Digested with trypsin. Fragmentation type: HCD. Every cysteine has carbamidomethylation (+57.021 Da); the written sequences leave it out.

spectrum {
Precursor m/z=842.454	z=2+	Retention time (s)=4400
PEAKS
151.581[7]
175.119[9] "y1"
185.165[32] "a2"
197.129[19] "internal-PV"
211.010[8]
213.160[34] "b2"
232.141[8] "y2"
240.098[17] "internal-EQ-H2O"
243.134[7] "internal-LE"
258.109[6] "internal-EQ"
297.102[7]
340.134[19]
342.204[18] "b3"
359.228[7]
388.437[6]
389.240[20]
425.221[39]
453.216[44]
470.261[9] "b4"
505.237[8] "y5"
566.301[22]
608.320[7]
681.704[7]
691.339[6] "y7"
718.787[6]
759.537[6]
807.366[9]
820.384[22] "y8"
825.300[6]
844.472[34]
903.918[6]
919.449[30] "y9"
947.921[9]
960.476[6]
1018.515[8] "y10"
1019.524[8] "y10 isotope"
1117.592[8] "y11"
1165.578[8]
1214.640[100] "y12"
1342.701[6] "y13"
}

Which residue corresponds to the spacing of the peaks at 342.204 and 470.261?
Here the gap is 128.057, a match for glutamine (Q) with its residue mass of 128.059.

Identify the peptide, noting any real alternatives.
#1 VLEQPVVVQ[+0.9840]SVGTDGR: 99%

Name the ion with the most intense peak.
The peak at m/z 1214.640 is assigned to y12, which represents the last 12 residues (PVVVQSVGTDGR), charge 1+.

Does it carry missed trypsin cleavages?
Zero missed sites.

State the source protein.
Large ribosomal subunit protein mL37 (MRPL37, Q9BZE1), residues 335 to 350.